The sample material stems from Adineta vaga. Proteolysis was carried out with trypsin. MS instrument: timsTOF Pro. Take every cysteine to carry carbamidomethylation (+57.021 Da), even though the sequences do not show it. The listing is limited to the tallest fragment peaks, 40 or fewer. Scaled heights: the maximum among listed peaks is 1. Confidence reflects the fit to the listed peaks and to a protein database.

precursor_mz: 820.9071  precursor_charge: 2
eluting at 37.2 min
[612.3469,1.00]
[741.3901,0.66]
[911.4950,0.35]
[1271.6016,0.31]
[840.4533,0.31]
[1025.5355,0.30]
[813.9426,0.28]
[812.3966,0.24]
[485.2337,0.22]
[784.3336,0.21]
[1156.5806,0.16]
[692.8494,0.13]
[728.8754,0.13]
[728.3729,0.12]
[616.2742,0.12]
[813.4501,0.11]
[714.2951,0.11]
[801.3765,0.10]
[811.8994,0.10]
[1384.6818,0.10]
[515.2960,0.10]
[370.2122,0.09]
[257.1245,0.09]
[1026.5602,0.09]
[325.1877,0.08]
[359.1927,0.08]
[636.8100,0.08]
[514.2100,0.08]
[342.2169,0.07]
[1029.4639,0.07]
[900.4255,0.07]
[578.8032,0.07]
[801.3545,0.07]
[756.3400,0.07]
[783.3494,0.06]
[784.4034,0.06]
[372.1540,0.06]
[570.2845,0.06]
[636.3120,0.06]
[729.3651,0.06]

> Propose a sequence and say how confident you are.
GGAALDMNAVEPRPDK, 0.99

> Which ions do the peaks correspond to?
  257.1245 b4
  359.1927 y3
  370.2122 b5
  485.2337 b6
  515.2960 y4
  570.2845 y10-NH3++
  578.8032 y10++
  612.3469 y5
  616.2742 b7
  636.3120 y11++
  636.8100 y11++ iso1
  692.8494 y12++
  728.3729 y13++
  728.8754 y13++ iso1
  741.3901 y6
  783.3494 b9-H2O
  784.3336 b9-NH3
  801.3545 b9
  811.8994 precursor-H2O++
  812.3966 precursor-NH3++
  840.4533 y7
  900.4255 b10
  911.4950 y8
  1025.5355 y9
  1029.4639 b11
  1156.5806 y10
  1271.6016 y11
  1384.6818 y12

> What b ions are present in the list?
b4, b5, b6, b7, b9, b10 and b11.

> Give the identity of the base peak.
It is y5 at m/z 612.3469: the last 5 residues (PRPDK), charge 1+.

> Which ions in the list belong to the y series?
y3, y4, y5, y6, y7, y8, y9, y10, y11, y12 and y13.